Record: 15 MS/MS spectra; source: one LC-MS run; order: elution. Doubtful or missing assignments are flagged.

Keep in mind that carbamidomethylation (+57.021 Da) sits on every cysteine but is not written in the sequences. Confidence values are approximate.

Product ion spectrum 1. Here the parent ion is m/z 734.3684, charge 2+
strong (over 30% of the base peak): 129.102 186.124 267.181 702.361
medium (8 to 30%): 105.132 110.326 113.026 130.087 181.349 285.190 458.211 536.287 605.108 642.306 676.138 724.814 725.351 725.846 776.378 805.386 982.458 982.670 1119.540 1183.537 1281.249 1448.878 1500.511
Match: GKVNSIAM[Oxidation]DTCKK
Posterior probability: 0.90
Close rivals: nothing close
Order not fixed by the main ion series: G1-K2, N4-S5, I6-D9, T10-K13
Interpreted peaks: 129.102 y1-H2O+; 702.361 precursor-CH4SO++; 267.181 b3-H2O+; 186.124 b2+; 536.287 y4+; 1183.537 y10+; 725.846 precursor-NH3++; 1119.540 y10-CH4SO+; 805.386 y7-CH4SO+; 982.458 y8+; 725.351 precursor-H2O++; 285.190 b3+; 458.211 b9-NH3++; 130.087 y1-NH3+

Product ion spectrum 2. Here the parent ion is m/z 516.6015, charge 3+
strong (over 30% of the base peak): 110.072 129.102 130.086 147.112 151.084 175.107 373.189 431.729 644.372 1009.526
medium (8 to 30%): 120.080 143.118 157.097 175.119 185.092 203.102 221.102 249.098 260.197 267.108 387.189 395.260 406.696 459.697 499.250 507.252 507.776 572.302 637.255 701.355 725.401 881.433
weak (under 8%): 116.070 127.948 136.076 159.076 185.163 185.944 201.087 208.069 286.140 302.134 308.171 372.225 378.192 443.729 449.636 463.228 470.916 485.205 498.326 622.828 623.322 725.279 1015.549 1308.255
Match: TTTTEAAEVPKGQSK
Posterior probability: 0.99
Close rivals: nothing close
Order not fixed by the main ion series: A6-E8, P10-S14
Interpreted peaks: 129.102 y1-H2O+; 130.086 y1-NH3+; 644.372 y6+; 147.112 y1+; 175.107 a2+; 203.102 b2+; 185.092 b2-H2O+; 387.189 b4-H2O+; 507.776 y10++; 572.302 y11++; 302.134 int(TEA); 372.225 y7++; 622.828 y12++; 286.140 b3-H2O+

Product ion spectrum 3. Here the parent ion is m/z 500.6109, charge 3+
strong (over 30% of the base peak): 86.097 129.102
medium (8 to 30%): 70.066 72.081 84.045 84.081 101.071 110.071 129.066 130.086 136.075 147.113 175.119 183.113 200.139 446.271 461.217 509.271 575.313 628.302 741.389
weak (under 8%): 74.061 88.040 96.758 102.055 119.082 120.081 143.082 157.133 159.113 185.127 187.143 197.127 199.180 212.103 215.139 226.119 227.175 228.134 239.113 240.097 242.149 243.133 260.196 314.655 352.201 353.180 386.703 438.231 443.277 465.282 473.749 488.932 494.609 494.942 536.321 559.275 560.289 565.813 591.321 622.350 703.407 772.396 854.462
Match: QQLLAAGDKEGTLR
Posterior probability: 0.99
Close rivals: nothing close
Order not fixed by the main ion series: G7-D8, G11-L13
Interpreted peaks: 86.097 imm. L/I; 84.081 imm. K-NH3; 509.271 y10++; 84.045 imm. E-H2O; 175.119 y1+; 575.313 y5+; 101.071 a1+; 446.271 y4+; 565.813 y11++; 240.097 b2-NH3+; 102.055 imm. E; 473.749 y9++; 353.180 b3-NH3+; 494.942 precursor-H2O+++ isotope; 494.609 precursor-H2O+++; 74.061 imm. T; 352.201 b3-H2O+; 438.231 y8++; 239.113 b2-H2O+; 703.407 y6+; 88.040 imm. D; 622.350 y12++; 465.282 b4-H2O+; 536.321 b5-H2O+

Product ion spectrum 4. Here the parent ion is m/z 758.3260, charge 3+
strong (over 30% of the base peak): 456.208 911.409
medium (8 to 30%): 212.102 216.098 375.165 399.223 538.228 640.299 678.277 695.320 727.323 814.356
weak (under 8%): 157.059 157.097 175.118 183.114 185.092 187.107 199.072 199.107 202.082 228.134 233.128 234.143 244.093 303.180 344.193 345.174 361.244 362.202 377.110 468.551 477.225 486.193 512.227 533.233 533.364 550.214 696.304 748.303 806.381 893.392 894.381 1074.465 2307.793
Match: GTPNYYSQNSSYPSSYDQSK
Posterior probability: 0.99
Close rivals: nothing close
Order not fixed by the main ion series: G1-Y5, S7-S11, S19-K20
Interpreted peaks: 911.409 y8+; 456.208 y8++; 814.356 y7+; 212.102 int(PN); 727.323 y6+; 375.165 int(PNY); 678.277 b6-H2O+; 216.098 int(SQ); 538.228 int(PNYY); 640.299 y5+; 362.202 y3+; 185.092 int(PS); 157.097 int(PS-CO); 1074.465 y9+; 894.381 y8-NH3+; 344.193 y3-H2O+; 550.214 int(PSSYD); 477.225 y4+; 696.304 b6+; 244.093 int(DQ); 345.174 y3-NH3+; 202.082 int(NS); 533.233 b5+; 234.143 y2+; 228.134 a3+; 199.107 int(TP)

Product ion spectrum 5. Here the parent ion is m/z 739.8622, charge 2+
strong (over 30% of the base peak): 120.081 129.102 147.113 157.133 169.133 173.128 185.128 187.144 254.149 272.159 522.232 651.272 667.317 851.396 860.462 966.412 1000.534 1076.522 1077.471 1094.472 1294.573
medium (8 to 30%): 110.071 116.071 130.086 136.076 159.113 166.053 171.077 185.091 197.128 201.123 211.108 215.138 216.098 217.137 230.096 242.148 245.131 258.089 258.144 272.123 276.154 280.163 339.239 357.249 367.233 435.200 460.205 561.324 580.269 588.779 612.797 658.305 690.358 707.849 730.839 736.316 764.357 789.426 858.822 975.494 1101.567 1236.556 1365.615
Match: IASIQDSLESCQK
Posterior probability: 0.99
Close rivals: nothing close
Order not fixed by the main ion series: C11-Q12
Interpreted peaks: 129.102 y1-H2O+; 966.412 y8+; 254.149 b3-H2O+; 1094.472 y9+; 173.128 int(SI-CO); 185.128 b2+; 147.113 y1+; 522.232 y4+; 272.159 b3+; 851.396 y7+; 1294.573 y11+; 651.272 y5+; 157.133 a2+; 258.144 y2-NH3+; 367.233 b4-H2O+; 764.357 y6+; 201.123 int(SI); 130.086 y1-NH3+; 435.200 y3+; 242.148 int(IQ); 1365.615 y12+

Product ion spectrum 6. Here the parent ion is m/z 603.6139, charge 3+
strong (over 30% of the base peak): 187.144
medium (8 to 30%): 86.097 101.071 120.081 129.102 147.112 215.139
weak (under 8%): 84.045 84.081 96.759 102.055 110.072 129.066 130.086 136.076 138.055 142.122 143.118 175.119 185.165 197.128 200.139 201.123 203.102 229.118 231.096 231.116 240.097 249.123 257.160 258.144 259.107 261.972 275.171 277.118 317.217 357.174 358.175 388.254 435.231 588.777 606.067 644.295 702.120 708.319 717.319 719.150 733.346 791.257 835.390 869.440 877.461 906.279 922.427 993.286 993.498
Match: EFVEQFCSHQAEGIK
Posterior probability: 0.90
Close rivals: nothing close
Order not fixed by the main ion series: E1-F2, E4-Q5, F6-C7, S8-E12, G13-I14
Interpreted peaks: 86.097 imm. L/I; 129.102 y1-H2O+; 101.071 imm. Q; 147.112 y1+; 120.081 imm. F; 249.123 a2+; 84.081 imm. K-NH3; 130.086 y1-NH3+; 84.045 imm. E-H2O; 435.231 y8++; 708.319 y12-H2O++; 110.072 imm. H; 102.055 a1+; 317.217 y3+; 277.118 b2+; 259.107 b2-H2O+; 644.295 y11-NH3++; 869.440 y8+; 358.175 b3-H2O+; 357.174 int(VEQ); 717.319 y12++; 588.777 y10++

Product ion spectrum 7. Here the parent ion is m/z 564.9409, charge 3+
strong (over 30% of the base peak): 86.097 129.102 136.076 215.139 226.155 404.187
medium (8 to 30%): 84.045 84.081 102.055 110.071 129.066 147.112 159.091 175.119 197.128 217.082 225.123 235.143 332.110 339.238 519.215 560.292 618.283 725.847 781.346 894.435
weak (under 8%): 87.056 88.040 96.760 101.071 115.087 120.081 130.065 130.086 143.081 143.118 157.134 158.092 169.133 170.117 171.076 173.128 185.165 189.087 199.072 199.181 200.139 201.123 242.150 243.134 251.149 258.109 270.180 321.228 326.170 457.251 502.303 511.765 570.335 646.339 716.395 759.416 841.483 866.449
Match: EITDDPKLYVDGGDR
Posterior probability: 0.99
Close rivals: nothing close
Order not fixed by the main ion series: E1-I2, T3-D5, G12-D14
Interpreted peaks: 86.097 imm. L/I; 136.076 imm. Y; 215.139 a2+; 226.155 int(PK); 404.187 y4+; 519.215 y5+; 175.119 y1+; 84.081 imm. K-NH3; 560.292 y10++; 894.435 y8+; 781.346 y7+; 84.045 imm. E-H2O; 618.283 y6+; 102.055 a1+; 225.123 b2-H2O+; 217.082 int(TD); 339.238 int(PKL); 332.110 int(TDD); 725.847 y13++; 243.134 b2+; 502.303 int(PKLY); 326.170 b3-H2O+; 88.040 imm. D; 511.765 y9++; 189.087 int(TD-CO); 716.395 int(PKLYVD); 158.092 y1-NH3+; 199.072 int(TD-H2O)

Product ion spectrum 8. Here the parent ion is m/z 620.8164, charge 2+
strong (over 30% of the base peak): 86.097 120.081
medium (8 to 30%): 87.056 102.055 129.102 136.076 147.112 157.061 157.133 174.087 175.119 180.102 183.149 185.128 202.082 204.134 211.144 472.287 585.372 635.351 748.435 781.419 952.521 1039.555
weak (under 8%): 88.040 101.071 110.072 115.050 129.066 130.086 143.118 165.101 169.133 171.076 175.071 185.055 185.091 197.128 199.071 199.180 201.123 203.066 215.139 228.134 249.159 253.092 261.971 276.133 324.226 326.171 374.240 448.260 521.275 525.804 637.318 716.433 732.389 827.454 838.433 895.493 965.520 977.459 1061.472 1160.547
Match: NSSGFLYPLSR
Posterior probability: 0.90
Close rivals: nothing close
Order not fixed by the main ion series: N1-S2, G4-F5, P8-S10
Interpreted peaks: 86.097 imm. L/I; 120.081 imm. F; 472.287 y4+; 136.076 imm. Y; 635.351 y5+; 748.435 y6+; 202.082 b2+; 87.056 a1+; 211.144 int(PL); 157.061 int(SS-H2O); 175.119 y1+; 174.087 a2+; 1039.555 y9+; 952.521 y8+; 183.149 int(PL-CO); 201.123 int(LS); 175.071 int(SS); 185.055 b2-NH3+; 521.275 int(FLYP)

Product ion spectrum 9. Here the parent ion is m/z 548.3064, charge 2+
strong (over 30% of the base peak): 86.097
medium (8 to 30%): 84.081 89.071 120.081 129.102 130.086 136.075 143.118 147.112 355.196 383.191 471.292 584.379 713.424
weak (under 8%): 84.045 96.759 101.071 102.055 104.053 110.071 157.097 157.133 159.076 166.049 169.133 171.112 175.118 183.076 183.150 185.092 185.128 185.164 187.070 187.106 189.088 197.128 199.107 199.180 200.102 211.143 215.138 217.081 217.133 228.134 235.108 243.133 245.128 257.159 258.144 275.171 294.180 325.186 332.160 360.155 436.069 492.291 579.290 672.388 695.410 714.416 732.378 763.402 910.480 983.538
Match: [Gln->pyro-Glu]-QSAIELPVQK
Posterior probability: 0.98
Close rivals: nothing close
Order not fixed by the main ion series: Q1-I4, P7-V8
Interpreted peaks: 86.097 imm. L/I; 471.292 y4+; 129.102 y1-H2O+; 355.196 a4+; 84.081 imm. K-NH3; 584.379 y5+; 147.112 y1+; 713.424 y6+; 130.086 y1-NH3+; 383.191 b4+; 258.144 y2-NH3+; 157.133 int(AI-CO); 243.133 int(IE); 275.171 y2+; 159.076 int(SA); 257.159 y2-H2O+; 325.186 int(PVQ); 84.045 a1+; 695.410 y6-H2O+; 197.128 int(PV); 102.055 imm. E; 183.150 int(LP-CO); 101.071 imm. Q; 169.133 int(PV-CO); 215.138 int(IE-CO); 211.143 int(LP); 185.128 int(AI); 228.134 int(VQ)

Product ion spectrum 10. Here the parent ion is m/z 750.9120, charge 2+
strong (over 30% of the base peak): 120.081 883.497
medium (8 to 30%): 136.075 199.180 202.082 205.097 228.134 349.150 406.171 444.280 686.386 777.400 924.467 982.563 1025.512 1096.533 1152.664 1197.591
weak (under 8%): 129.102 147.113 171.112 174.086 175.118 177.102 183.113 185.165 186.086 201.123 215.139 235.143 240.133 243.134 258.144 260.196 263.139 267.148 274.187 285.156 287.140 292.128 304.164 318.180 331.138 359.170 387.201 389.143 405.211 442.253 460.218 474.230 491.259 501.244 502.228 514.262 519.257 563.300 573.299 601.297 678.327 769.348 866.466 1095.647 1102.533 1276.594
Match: NSFGLVPAAQLEVR
Posterior probability: 0.99
Close rivals: nothing close
Order not fixed by the main ion series: N1-S2, P7-E12
Interpreted peaks: 883.497 y8+; 120.081 imm. F; 982.563 y9+; 1152.664 y11+; 406.171 b4+; 202.082 b2+; 349.150 b3+; 519.257 b5+; 389.143 b4-NH3+; 502.228 b5-NH3+; 501.244 b5-H2O+; 274.187 y2+; 318.180 int(FGL); 175.118 y1+; 491.259 a5+; 1095.647 y10+; 240.133 int(PAA); 442.253 y8++; 601.297 b6-NH3+; 215.139 int(LE-CO); 174.086 a2+; 331.138 b3-H2O+; 171.112 int(GL); 243.134 int(LE); 866.466 y8-NH3+; 292.128 int(SFG)
Probably mixed in: FGVTATFVDTSDLK (2+), giving 147.113 y1+; 205.097 b2+; 260.196 y2+; 304.164 b3+; 405.211 b4+; 563.300 y5+; 678.327 y6+; 777.400 y7+; 924.467 y8+; 1025.512 y9+; 1197.591 y11+

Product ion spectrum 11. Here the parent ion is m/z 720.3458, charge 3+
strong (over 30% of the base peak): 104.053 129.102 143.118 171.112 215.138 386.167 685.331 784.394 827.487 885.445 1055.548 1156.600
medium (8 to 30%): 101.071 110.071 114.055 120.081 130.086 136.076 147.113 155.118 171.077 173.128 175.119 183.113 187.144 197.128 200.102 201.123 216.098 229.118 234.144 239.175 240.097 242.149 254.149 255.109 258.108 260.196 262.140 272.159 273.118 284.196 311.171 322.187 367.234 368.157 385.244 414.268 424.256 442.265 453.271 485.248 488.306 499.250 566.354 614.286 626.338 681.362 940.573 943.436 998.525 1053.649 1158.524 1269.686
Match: EVMTEVAQLSQFDEELYK
Posterior probability: 0.60
Close rivals: nothing close
Interpreted peaks: 129.102 y1-H2O+; 104.053 imm. M; 201.123 a2+; 147.113 y1+; 120.081 imm. F; 101.071 imm. Q; 136.076 imm. Y; 130.086 y1-NH3+; 943.436 y7+; 229.118 b2+; 1158.524 y9+

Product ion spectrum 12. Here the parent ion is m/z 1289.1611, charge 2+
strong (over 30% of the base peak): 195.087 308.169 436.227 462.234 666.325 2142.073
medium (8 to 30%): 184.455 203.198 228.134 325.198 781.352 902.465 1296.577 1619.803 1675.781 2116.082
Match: GHLQPLGQAGPLIESAQVDGFPSMK
Posterior probability: 0.90
Close rivals: nothing close
Order not fixed by the main ion series: G1-H2, P5-V18, G20-F21, P22-K25
Interpreted peaks: 462.234 y4+; 308.169 b3+; 666.325 y6+; 436.227 b4+; 195.087 b2+; 2142.073 y21+; 781.352 y7+; 2116.082 b21+; 228.134 int(QV)

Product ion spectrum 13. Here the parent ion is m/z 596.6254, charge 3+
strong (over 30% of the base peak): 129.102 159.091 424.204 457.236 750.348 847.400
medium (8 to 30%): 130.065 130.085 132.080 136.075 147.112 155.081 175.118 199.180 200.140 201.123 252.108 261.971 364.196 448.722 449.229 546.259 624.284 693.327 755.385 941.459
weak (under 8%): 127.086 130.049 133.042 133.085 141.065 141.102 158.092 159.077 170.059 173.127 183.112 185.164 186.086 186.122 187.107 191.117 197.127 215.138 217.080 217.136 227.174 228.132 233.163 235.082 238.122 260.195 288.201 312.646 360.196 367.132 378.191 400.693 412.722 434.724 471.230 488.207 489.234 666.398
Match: HNDKFLWPGFGENAR
Posterior probability: 0.99
Close rivals: nothing close
Order not fixed by the main ion series: H1-N2, K4-L6, N13-A14
Interpreted peaks: 847.400 y8+; 159.091 imm. W; 424.204 y8++; 750.348 y7+; 175.118 y1+; 693.327 y6+; 546.259 y5+; 155.081 int(PG); 252.108 b2+; 755.385 b6+; 941.459 b7+; 624.284 b5-H2O+; 312.646 b5-H2O++; 367.132 b3+; 360.196 y3+; 127.086 int(PG-CO); 235.082 b2-NH3+; 158.092 y1-NH3+; 471.230 b7++; 186.086 int(NA); 488.207 int(PGFGE); 378.191 b6++; 489.234 y4+

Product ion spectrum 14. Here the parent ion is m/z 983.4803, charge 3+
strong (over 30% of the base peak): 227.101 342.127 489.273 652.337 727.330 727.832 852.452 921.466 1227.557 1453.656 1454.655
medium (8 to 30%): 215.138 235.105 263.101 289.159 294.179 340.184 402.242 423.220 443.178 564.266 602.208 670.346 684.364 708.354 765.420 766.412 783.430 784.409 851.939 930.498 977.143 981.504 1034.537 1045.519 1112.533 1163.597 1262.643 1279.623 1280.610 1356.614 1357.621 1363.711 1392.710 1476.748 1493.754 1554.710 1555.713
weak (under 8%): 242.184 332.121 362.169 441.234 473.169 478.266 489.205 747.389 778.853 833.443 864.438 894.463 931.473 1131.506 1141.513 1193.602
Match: IKENAQVFDFSLTPEDM[Oxidation]DSIYSLNR
Posterior probability: 0.90
Close rivals: nothing close
Order not fixed by the main ion series: I1-K2, E3-Q6, F10-S11, P14-D18, N24-R25
Interpreted peaks: 852.452 y7+; 652.337 y5+; 342.127 int(PED); 489.273 y4+; 1493.754 b13+; 765.420 y6+; 684.364 b6+; 783.430 b7+; 289.159 y2+; 402.242 y3+; 1045.519 b9+; 930.498 b8+; 1279.623 b11+; 1392.710 b12+; 242.184 b2+; 441.234 int(LTPE); 362.169 int(VFD)

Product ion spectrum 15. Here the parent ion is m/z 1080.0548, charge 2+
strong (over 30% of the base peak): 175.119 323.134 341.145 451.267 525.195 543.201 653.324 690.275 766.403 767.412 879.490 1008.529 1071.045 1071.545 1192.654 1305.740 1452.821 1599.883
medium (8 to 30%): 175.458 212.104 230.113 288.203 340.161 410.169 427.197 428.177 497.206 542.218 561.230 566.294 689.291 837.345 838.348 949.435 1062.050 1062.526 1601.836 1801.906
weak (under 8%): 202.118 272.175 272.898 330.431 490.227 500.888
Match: QTQSDFFLLAELLSDYIR
Posterior probability: 0.99
Close rivals: nothing close
Order not fixed by the main ion series: Q1-T2, Q3-D5, L9-A10
Interpreted peaks: 1192.654 y10+; 1071.545 precursor-NH3++; 1305.740 y11+; 1008.529 y8+; 1452.821 y12+; 543.201 b5-NH3+; 690.275 b6-NH3+; 653.324 y5+; 1071.045 precursor-H2O++; 175.119 y1+; 451.267 y3+; 879.490 y7+; 1599.883 y13+; 341.145 b3-NH3+; 766.403 y6+; 212.104 b2-H2O+; 949.435 b8-H2O+; 230.113 b2+; 542.218 b5-H2O+; 340.161 b3-H2O+; 1062.526 b9-H2O+; 410.169 int(DFF); 689.291 b6-H2O+; 566.294 y4+; 497.206 int(SDFF); 288.203 y2+; 427.197 b4-H2O+; 837.345 b7-NH3+; 428.177 b4-NH3+; 202.118 a2+

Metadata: The sample was obtained from Trichoplax sp. H2. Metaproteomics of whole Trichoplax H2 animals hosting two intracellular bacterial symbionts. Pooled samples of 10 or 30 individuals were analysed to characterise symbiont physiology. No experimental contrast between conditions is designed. The sample: material: whole animals. Proteins were subjected to digestion with trypsin. The spectra come from Q Exactive, and fragmentation was by HCD.